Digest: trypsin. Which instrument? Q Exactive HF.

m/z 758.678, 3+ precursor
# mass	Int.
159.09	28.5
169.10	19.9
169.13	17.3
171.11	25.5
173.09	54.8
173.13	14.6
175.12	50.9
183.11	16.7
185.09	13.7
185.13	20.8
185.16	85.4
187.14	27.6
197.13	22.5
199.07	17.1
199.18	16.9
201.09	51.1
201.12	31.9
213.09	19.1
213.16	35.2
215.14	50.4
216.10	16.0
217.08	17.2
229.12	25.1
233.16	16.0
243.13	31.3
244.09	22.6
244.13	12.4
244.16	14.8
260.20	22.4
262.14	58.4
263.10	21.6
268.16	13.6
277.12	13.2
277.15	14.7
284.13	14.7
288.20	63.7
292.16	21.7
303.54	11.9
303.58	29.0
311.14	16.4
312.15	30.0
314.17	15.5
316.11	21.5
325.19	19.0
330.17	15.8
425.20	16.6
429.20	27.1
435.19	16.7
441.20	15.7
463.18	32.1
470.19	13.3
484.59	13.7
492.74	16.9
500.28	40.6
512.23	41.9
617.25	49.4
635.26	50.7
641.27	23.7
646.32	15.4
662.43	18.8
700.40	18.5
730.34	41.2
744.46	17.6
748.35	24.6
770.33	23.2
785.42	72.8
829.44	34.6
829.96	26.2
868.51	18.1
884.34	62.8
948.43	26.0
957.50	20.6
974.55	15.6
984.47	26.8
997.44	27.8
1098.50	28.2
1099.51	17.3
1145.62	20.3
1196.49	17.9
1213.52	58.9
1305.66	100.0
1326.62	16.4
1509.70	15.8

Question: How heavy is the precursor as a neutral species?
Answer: Evaluating 3 × (m/z − 1.00728) gives 2273.012 Da.

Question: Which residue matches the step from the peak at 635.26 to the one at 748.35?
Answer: gap=113.09; residue=leucine or isoleucine (L/I); residue mass=113.08

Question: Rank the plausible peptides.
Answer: TAFDEAIAELDTLNEESYKD (99%)

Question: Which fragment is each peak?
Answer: 262.14: y2, 425.20: y3, 512.23: y4, 641.27: y5, 770.33: y6, 997.44: y8, 1098.50: y9, 1213.52: y10, 1326.62: y11, 173.09: b2, 435.19: b4, 635.26: b6, 748.35: b7, 948.43: b9, 244.13: y2-H2O, 1196.49: y10-NH3, 617.25: b6-H2O, 730.34: b7-H2O, 292.16: a3, 312.15: internal-LDT-H2O, 314.17: internal-EAI, 316.11: internal-DEA, 330.17: internal-LDT, 429.20: internal-DEAI, 463.18: internal-AFDE